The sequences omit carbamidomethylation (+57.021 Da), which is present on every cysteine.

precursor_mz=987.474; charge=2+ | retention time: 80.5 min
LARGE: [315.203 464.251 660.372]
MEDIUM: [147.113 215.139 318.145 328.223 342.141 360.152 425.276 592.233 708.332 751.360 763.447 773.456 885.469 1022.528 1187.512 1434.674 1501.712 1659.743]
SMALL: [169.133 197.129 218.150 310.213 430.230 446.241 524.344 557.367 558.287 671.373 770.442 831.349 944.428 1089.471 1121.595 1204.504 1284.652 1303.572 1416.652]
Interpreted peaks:
| m/z | ion |
|---|---|
| 147.113 | y1 +K |
| 218.150 | y2 +A |
| 315.203 | y3 +P |
| 430.230 | y4 +D |
| 558.287 | y5 +Q |
| 671.373 | y6 +I |
| 770.442 | y7 +V |
| 885.469 | y8 +D |
| 1022.528 | y9 +H |
| 1121.595 | y10 +V |
| 1284.652 | y11 +Y |
| 1501.712 | y13 +GC |
| 751.360 | y13^2 |
| 360.152 | b4 |
| 1089.471 | b10 |
| 1204.504 | b11 +D |
| 1303.572 | b12 +V |
| 1416.652 | b13 +I |
| 1659.743 | b15 +QD |
| 342.141 | b4-H2O |
Rank 1: GSQSIGCYVHDVIQDPAK (confidence 99%)
Formula: C84H132N24O29S; Calculated mass: 1972.9313 Da; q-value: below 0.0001; Protein match: Tyrosine-protein phosphatase non-receptor type 13 (Ptpn13, Q64512); Location: 1782-1799

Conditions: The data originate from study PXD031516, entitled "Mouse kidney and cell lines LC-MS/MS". This sample is of Mus musculus origin. Experimental condition: genotype: wild type. Digestion: trypsin. Precursor fragmentation: HCD.